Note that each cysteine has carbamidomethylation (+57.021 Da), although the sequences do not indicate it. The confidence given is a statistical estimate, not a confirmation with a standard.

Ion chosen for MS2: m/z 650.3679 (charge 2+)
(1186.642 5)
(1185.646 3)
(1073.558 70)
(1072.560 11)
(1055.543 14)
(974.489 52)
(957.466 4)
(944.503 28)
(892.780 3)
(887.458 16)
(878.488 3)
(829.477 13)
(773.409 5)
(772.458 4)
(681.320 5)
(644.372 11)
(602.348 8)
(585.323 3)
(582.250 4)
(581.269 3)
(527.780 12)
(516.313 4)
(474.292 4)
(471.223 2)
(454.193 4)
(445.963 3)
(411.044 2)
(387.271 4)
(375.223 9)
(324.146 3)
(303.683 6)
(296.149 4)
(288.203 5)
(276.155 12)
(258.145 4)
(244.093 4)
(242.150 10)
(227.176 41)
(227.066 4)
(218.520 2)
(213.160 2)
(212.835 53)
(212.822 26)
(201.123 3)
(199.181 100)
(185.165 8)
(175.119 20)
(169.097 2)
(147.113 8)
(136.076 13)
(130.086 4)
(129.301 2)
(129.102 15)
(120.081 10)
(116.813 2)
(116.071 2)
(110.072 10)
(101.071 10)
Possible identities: {"LIVSNEQEVLR": "almost certain, 99%"}
Mods: none; Elemental formula: C56H98N16O19; Precursor mass error: +1.4 ppm; Bond coverage: 10 of 10; Observed mass: 1298.721 Da
Ions assigned:
101.071: Imm-Q
175.119: y1
185.165: internal-IV-28
199.181: a2
213.160: internal-IV
227.176: b2
244.093: internal-NE
288.203: y2
387.271: y3
516.313: y4
644.372: y5
773.409: y6
887.458: y7
957.466: y8-17
974.489: y8
1055.543: y9-18
1073.558: y9
1186.642: y10

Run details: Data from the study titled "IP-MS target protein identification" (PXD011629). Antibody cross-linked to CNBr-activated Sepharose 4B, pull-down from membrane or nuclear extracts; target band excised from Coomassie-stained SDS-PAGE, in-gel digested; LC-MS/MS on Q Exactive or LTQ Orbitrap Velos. The sample: material: SDS-PAGE gel band of immunoprecipitate; treatment: immunoprecipitation with monoclonal antibody; extract: antibody pull-down, in-gel digest. The proteins underwent trypsin digestion. The peptide ions were fragmented by HCD.